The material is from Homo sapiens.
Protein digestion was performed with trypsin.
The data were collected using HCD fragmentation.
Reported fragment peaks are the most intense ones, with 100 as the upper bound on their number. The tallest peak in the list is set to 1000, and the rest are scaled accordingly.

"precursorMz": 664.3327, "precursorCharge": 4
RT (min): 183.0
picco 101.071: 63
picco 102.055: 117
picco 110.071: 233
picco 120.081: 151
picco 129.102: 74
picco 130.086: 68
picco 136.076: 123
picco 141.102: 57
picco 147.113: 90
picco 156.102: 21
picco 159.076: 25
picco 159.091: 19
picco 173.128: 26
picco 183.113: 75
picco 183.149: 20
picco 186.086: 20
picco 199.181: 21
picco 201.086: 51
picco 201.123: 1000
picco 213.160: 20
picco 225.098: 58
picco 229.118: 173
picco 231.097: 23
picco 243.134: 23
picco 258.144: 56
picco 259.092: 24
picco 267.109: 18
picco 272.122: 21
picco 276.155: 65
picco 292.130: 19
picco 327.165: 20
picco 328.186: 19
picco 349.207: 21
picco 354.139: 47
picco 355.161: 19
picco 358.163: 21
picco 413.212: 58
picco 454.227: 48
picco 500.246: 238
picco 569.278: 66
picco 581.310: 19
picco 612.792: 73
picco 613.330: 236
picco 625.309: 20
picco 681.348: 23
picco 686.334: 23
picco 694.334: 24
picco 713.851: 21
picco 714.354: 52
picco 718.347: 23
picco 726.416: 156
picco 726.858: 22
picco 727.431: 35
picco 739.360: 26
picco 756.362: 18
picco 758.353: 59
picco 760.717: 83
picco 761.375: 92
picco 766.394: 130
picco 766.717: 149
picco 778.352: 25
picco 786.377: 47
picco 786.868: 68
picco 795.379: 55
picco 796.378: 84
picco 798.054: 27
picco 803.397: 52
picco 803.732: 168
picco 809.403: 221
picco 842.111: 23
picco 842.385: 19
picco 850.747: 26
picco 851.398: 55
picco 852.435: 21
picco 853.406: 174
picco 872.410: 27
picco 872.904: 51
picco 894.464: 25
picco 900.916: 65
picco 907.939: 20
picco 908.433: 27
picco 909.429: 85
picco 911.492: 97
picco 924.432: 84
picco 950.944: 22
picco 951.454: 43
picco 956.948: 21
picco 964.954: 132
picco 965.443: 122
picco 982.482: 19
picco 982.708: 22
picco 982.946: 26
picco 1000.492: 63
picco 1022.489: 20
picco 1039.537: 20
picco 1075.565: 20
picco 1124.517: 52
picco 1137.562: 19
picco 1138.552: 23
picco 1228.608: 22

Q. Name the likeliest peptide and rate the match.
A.
#1 DLEEELERTIHSYQGQIISHEK (prob. 99%)

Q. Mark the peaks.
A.
- 101.071: imm. Q
- 102.055: imm. E
- 110.071: imm. H
- 129.102: y1-H2O
- 130.086: y1-NH3
- 136.076: imm. Y
- 147.113: y1
- 186.086: int. QG
- 201.123: a2
- 225.098: int. HS
- 229.118: b2
- 231.097: int. EE-CO
- 243.134: int. LE
- 258.144: y2-H2O
- 259.092: int. EE
- 267.109: int. HE
- 276.155: y2
- 292.130: int. YQ
- 354.139: int. SHE
- 358.163: b3
- 413.212: y3
- 500.246: y4
- 613.330: y5
- 713.851: y12²⁺
- 718.347: b12-NH3²⁺
- 726.416: y6
- 726.858: b12²⁺
- 766.394: y19³⁺
- 809.403: y20³⁺
- 872.410: b14²⁺
- 894.464: y8-NH3
- 900.916: b15²⁺
- 911.492: y8
- 964.954: b16²⁺
- 1039.537: y9
- 1075.565: y18-H2O²⁺
- 1228.608: b10

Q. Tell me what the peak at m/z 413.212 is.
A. At m/z 413.212: y3, corresponding to the last 3 residues (HEK), charge 1+.